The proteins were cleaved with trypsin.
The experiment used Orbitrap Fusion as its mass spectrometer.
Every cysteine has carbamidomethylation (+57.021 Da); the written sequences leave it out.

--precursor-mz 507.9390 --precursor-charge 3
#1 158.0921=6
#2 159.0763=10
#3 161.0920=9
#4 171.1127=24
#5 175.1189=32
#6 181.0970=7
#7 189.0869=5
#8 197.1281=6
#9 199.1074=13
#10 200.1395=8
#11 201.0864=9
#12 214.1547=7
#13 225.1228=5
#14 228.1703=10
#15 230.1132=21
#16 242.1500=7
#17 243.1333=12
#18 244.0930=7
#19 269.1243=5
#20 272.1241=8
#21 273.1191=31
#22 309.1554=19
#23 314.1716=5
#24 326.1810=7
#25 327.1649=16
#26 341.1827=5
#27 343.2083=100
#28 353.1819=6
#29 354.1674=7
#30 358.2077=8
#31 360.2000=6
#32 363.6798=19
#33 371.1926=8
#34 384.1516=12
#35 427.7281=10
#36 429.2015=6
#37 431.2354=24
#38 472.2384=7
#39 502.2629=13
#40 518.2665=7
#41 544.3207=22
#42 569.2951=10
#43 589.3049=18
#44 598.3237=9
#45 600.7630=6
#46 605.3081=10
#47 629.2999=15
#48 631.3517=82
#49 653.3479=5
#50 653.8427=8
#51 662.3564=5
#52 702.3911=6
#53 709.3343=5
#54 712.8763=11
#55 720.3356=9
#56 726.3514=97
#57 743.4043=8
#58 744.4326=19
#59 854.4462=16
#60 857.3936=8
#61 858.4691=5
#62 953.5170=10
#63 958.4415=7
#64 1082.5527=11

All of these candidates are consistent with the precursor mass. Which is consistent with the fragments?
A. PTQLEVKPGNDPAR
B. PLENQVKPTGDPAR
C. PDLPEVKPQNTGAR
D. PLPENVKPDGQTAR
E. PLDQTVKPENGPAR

Select A (PTQLEVKPGNDPAR). Counting the matched b and y ions gives 15 for A, 3 for B, 3 for C, 2 for D and 3 for E.

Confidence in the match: very strong
Matched peaks:
| m/z | ion |
|---|---|
| 158.0921 | y1-NH3 |
| 171.1127 | a2 |
| 175.1189 | y1 |
| 181.0970 | b2-H2O |
| 199.1074 | b2 |
| 214.1547 | internal QL-CO |
| 225.1228 | internal LE-H2O |
| 228.1703 | internal VK |
| 230.1132 | internal TQ |
| 242.1500 | internal QL |
| 243.1333 | internal LE |
| 269.1243 | internal PGN |
| 309.1554 | b3-H2O |
| 326.1810 | y3-NH3 |
| 327.1649 | b3 |
| 343.2083 | y3 |
| 353.1819 | internal QLE-H2O |
| 363.6798 | y7++ |
| 371.1926 | internal QLE |
| 384.1516 | internal PGND |
| 427.7281 | y8++ |
| 472.2384 | internal TQLE |
| 502.2629 | precursor-NH3+++ |
| 569.2951 | b5 |
| 598.3237 | y11++ |
| 629.2999 | y6 |
| 653.3479 | y12-H2O++ |
| 653.8427 | y12-NH3++ |
| 662.3564 | y12++ |
| 712.8763 | y13++ |
| 726.3514 | y7 |
| 854.4462 | y8 |
| 953.5170 | y9 |
| 1082.5527 | y10 |